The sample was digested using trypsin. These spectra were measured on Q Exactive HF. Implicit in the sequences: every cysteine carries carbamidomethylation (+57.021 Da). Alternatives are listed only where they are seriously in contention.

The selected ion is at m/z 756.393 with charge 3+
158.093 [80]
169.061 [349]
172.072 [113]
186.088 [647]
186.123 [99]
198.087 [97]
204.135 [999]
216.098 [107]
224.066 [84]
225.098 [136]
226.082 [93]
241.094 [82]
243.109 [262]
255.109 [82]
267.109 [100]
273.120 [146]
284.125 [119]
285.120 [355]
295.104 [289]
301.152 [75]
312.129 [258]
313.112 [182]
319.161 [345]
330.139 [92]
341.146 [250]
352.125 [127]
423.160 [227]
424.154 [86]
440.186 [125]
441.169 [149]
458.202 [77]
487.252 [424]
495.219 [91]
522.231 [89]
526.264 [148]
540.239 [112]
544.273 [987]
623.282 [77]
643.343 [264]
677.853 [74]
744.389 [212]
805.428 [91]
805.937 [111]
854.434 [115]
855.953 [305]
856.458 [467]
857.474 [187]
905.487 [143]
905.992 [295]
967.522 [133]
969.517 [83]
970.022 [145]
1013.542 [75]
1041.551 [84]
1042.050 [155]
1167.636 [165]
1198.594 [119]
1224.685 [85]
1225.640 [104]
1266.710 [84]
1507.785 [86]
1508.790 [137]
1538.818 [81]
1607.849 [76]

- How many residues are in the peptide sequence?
  A total of 23 residues.

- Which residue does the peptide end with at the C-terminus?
  Lysine [K].

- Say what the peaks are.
  204.135	y2
319.161	y3
487.252	y5
544.273	y6
643.343	y7
744.389	y8
857.474	y9
1198.594	y12
677.853	y13++
805.428	y16++
855.953	y17++
905.487	y18++
969.517	y19++
1041.551	y21++
186.088	b2
243.109	b3
330.139	b4
458.202	b5
186.123	y2-H2O
301.152	y3-H2O
526.264	y6-H2O
169.061	b2-NH3
225.098	b3-H2O
226.082	b3-NH3
312.129	b4-H2O
313.112	b4-NH3
440.186	b5-H2O
441.169	b5-NH3
540.239	b6-NH3
158.093	a2
172.072	NG internal
198.087	SQ-H2O internal
216.098	SQ internal
255.109	GSQ-H2O internal
273.120	GSQ internal
284.125	PAD internal
341.146	GPAD internal
805.937	y16++ isotope
856.458	y17++ isotope
905.992	y18++ isotope
970.022	y19++ isotope
1042.050	y21++ isotope

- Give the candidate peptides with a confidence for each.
  * ANGSQVTVGVRPEDITVGPADGK: 99%

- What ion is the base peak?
  For m/z 204.135, the assignment is y2: the last 2 residues (GK), charge 1+.